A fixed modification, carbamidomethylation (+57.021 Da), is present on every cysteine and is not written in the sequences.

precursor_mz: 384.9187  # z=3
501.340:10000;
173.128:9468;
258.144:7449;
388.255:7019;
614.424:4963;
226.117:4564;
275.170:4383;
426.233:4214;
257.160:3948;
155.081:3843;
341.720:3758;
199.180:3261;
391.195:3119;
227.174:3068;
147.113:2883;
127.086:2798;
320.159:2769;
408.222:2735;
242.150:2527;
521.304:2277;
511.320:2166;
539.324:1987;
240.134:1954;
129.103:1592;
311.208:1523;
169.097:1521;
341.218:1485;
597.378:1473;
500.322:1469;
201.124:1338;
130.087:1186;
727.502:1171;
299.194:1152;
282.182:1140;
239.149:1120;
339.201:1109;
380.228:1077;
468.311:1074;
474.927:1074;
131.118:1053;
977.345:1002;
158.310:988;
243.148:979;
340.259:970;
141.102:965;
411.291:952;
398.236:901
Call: SLGPALLLLQK
Estimated confidence: high
Chemical formula: C54H97N13O14 | Calculated mass: 1151.7278 Da | Cleavages seen: 8 of 10 | Organism: Homo sapiens
Fragment matches: 501.340 (y4) | 173.128 (a2) | 258.144 (b3) | 388.255 (y3) | 614.424 (y5) | 226.117 (GPA internal) | 275.170 (y2) | 426.233 (b5) | 257.160 (y2-H2O) | 155.081 (GP internal) | 199.180 (LL-CO internal) | 227.174 (LL internal) | 147.113 (y1) | 127.086 (GP-CO internal) | 408.222 (b5-H2O) | 242.150 (LQ internal) | 521.304 (b6-H2O) | 511.320 (a6) | 539.324 (b6) | 240.134 (b3-H2O) | 129.103 (y1-H2O) | 169.097 (PA internal) | 201.124 (b2) | 130.087 (y1-NH3) | 727.502 (y6) | 282.182 (PAL internal) | 339.201 (LGPA internal) | 340.259 (LLL internal) | 141.102 (PA-CO internal)

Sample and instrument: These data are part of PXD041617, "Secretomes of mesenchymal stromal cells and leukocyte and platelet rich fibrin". Organism(s): Homo sapiens. Recorded for this sample: material: L-PRF conditioned medium; extract: conditioned medium, 3 kDa ultrafiltration. Protease for the digest: trypsin. Fragmentation was carried out by HCD, with LTQ Orbitrap Elite as the instrument.